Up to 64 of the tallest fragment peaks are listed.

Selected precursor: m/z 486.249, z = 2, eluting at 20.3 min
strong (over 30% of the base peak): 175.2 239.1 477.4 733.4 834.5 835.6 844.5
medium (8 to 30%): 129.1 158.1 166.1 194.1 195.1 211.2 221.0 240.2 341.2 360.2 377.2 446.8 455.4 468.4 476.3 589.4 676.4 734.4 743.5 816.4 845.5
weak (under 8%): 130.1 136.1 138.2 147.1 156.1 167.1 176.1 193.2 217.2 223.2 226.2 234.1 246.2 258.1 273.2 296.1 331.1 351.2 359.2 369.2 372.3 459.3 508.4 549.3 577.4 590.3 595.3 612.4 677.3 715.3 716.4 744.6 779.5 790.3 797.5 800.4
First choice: HTGSLVSDR
Chance of being right: 99%
Modifications: none | Elemental formula: C39H66N14O15 | Calculated mass: 970.4832 Da | Bonds covered: 7 of 8 | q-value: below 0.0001 | Organism: Mycolicibacterium smegmatis | Observed mass: 970.483 Da | Order not fixed by the main ion series: S7-D8
Peak labels: 733.4 -> y_7, 834.5 -> y_8, 477.4 -> p-18^2, 175.2 -> y_1, 239.1 -> b_2, 835.6 -> y_8 iso1, 734.4 -> y_7 iso1, 211.2 -> a_2, 676.4 -> y_6, 476.3 -> y_4, 360.2 -> y_3-17, 816.4 -> y_8-18, 158.1 -> y_1-17, 377.2 -> y_3, 221.0 -> b_2-18, 589.4 -> y_5, 459.3 -> y_4-17, 716.4 -> y_7-17, 577.4 -> b_6-18, 715.3 -> y_7-18, 359.2 -> y_3-18, 273.2 -> y_2-17, 797.5 -> b_8, 779.5 -> b_8-18, 595.3 -> b_6, 296.1 -> b_3, 590.3 -> y_5 iso1, 677.3 -> y_6 iso1

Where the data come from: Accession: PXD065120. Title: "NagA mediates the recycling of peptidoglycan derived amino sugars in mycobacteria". The sample was taken from Mycolicibacterium smegmatis. Sample details: material: whole cells; medium: Middlebrook 7H9; time: mid-exponential phase (OD600 0.8); genotype: wild type. The proteins had been digested by trypsin. Instrument for these spectra: Orbitrap Fusion. Fragment masses are of low resolution, good to about 0.5 m/z.